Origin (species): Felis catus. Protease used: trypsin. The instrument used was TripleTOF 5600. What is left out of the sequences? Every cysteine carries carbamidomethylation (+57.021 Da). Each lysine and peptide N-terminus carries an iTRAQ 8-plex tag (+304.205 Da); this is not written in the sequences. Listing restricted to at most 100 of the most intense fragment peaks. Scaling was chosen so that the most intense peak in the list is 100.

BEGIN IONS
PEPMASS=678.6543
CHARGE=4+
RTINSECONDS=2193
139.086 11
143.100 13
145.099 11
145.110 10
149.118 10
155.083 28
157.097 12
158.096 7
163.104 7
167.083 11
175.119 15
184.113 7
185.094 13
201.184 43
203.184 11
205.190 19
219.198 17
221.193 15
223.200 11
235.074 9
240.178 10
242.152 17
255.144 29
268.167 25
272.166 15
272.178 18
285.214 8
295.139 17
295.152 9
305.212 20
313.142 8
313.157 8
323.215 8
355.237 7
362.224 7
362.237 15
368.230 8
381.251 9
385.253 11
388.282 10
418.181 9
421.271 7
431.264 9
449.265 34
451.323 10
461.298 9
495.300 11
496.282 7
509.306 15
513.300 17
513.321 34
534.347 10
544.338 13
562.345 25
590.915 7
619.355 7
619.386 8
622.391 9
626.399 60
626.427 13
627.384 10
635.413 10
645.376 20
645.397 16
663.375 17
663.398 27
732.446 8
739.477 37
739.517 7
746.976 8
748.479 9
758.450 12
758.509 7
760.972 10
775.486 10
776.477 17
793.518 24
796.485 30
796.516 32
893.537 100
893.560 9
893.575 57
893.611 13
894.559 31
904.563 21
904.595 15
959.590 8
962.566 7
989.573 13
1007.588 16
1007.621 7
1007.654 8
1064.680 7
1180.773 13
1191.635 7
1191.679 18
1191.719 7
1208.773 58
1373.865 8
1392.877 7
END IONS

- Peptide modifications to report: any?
  No, nothing to report.

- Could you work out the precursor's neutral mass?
  First m/z − 1.00728, then × 4: 2710.588 Da.

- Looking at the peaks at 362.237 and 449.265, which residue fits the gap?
  Here the gap is 87.028, a match for serine (S) with its residue mass of 87.032.

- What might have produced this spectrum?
  GSLTLKPSQPSNPGILQLPR
Chance of being right: 99%

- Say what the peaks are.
  158.096 y1-NH3, 175.119 y1, 255.144 y2-NH3, 268.167 int(PGI), 305.212 cleaved tag, 362.237 b1, 368.230 y3-NH3, 381.251 int(PGIL), 385.253 y3, 421.271 a2, 449.265 b2, 495.300 y4-H2O, 496.282 y4-NH3, 509.306 int(PGILQ), 513.321 y4, 534.347 a3, 544.338 b3-H2O, 562.345 b3, 622.391 int(PGILQL), 626.399 y5, 645.397 b4-H2O, 663.398 b4, 739.477 y6, 760.972 b9 2+, 776.477 b5, 796.516 y7, 893.560 y8, 1007.588 y9, 1191.679 y11, 1208.773 b6, 1392.877 b8

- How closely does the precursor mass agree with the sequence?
  Calc. m/z 678.6562, error -2.7 ppm.

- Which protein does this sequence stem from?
  Ig-like domain-containing protein (A0ABI8AAR9), residues 299 to 318.

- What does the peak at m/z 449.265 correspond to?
  The peak at m/z 449.265 comes from b2, that is, the first 2 residues (GS), charge 1+.